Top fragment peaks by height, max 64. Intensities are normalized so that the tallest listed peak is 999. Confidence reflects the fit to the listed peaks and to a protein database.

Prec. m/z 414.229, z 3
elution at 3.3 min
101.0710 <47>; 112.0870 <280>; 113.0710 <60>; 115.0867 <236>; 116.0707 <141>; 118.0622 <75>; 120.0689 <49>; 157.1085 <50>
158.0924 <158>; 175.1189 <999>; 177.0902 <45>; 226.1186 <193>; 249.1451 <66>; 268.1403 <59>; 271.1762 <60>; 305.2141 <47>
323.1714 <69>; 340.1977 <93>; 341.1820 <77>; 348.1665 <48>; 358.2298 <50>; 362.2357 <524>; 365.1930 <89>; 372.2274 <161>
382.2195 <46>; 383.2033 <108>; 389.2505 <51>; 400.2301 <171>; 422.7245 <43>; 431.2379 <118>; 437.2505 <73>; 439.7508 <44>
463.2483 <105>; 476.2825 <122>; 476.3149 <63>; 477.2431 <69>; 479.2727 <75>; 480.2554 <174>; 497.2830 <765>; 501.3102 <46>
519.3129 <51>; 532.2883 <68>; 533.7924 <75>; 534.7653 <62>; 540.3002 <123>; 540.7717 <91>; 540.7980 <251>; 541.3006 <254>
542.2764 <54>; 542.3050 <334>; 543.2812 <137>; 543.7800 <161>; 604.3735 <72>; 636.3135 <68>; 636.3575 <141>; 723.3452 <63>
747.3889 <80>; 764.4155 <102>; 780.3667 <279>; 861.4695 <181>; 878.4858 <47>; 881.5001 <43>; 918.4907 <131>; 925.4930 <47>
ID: [TMTpro]-RGSC[Carbamidomethyl]STIR
Confidence: almost certain, 99%
Molecular formula: C43[13C]7H90N16[15N]2O16S; Monoisotopic mass: 1239.6678 Da; Share of listed intensity explained: 30%; Cleavages seen: 7 of 7; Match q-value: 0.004; From protein: Ribosomal L1 domain-containing protein 1 (Rsl1d1, Q8BVY0); Location: 207-214; Species: Mus musculus; Precursor neutral mass: 1239.665 Da
Matched peaks: 112.0870 imm. R-NH3, 157.1085 y1-H2O, 158.0924 y1-NH3, 175.1189 y1, 271.1762 y2-NH3, 305.2141 whole tag, 372.2274 y3-NH3, 383.2033 b4^2, 389.2505 y3, 476.2825 y4, 477.2431 b6^2, 501.3102 b2-NH3, 636.3135 y5, 723.3452 y6, 747.3889 b4-H2O, 780.3667 y7

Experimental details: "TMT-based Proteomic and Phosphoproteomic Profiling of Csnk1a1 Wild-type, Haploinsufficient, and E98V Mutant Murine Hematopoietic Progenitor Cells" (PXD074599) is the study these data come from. The sample under study is from Mus musculus. Experimental condition: material: hematopoietic progenitor cells; extract: total proteome; mixed genotypes: Csnk1a1 wild type, heterozygous floxed, haploinsufficient, E98V mutant; fraction: 28. For digestion, trypsin was used. MS2 spectra: HCD, acquired on Orbitrap Exploris 480.